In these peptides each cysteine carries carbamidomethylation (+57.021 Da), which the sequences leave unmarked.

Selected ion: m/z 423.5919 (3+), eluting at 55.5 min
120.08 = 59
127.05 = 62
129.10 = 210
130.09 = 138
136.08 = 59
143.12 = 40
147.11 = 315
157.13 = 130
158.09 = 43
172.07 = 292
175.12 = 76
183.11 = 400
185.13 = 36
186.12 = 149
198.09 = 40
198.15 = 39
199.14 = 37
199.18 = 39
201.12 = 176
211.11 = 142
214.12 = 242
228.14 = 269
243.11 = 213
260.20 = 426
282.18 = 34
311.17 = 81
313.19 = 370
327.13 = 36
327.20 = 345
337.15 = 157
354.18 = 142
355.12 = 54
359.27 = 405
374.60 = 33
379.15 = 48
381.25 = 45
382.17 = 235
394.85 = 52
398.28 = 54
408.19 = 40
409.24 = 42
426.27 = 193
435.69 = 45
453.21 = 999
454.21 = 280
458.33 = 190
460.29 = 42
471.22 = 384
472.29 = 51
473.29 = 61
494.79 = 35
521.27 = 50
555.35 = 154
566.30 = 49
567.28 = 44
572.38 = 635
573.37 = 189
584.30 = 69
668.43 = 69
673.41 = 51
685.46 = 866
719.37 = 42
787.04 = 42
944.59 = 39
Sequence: EVGNALLNVVLK, 90%
Modifications: none | Theoretical neutral mass: 1267.7500 Da | Precursor mass error: +3.1 ppm
Peaks accounted for: y1-H2O = 129.10; y1-NH3 = 130.09; y1 = 147.11; internal AL-CO = 157.13; internal GN = 172.07; internal AL = 185.13; internal NV-CO = 186.12; internal VV = 199.14; a2 = 201.12; b2-H2O = 211.11; internal NV = 214.12; internal LN = 228.14; internal GNA = 243.11; y2 = 260.20; internal NVV = 313.19; internal LNV = 327.20; y3 = 359.27; b4-H2O = 382.17; internal LNVV = 426.27; b5-H2O = 453.21; y4 = 458.33; b5 = 471.22; y5-NH3 = 555.35; b6-H2O = 566.30; b6-NH3 = 567.28; y5 = 572.38; b6 = 584.30; y6-NH3 = 668.43; y6 = 685.46

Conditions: The sample derives from Homo sapiens. Fragmented by HCD.